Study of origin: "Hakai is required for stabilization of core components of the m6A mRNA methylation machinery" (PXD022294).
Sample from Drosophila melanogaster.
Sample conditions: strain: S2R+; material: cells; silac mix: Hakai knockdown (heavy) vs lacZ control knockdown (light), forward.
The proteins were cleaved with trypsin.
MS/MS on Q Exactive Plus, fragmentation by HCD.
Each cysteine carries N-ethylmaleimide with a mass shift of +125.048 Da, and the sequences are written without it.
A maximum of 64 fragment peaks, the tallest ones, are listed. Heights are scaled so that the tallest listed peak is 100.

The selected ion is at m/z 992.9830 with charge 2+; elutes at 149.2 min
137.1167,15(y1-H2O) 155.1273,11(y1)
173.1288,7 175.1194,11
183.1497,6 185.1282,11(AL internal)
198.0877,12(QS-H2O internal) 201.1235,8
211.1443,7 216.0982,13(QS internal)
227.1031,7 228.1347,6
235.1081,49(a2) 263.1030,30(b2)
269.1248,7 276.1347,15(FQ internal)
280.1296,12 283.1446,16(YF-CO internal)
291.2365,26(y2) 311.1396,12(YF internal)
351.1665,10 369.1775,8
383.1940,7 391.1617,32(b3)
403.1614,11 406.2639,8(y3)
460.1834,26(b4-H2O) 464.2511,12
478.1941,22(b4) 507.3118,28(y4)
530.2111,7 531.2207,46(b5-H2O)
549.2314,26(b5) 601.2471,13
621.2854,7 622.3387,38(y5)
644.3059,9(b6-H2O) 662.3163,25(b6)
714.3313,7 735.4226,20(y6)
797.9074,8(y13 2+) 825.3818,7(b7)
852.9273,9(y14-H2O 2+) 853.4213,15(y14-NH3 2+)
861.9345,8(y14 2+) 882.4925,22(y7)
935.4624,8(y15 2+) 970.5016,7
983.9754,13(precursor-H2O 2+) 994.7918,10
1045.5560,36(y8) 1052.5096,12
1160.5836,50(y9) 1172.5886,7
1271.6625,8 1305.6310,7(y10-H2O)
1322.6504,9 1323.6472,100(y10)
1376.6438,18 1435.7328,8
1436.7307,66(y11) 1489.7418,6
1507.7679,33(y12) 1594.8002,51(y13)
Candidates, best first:
1) DFQSALYDYFIDTDK[Label:13C(6)15N(2)]K[Label:13C(6)15N(2)] | very strong, 99%
Modifications: a heavy SILAC label on K15 and a heavy SILAC label on K16
Molecular formula: C79[13C]12H129N15[15N]4O30
Theoretical neutral mass: 1983.9437 Da
Precursor error: +3.9 ppm
Explained intensity: 80%
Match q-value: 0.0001
Residues the ladder does not order: none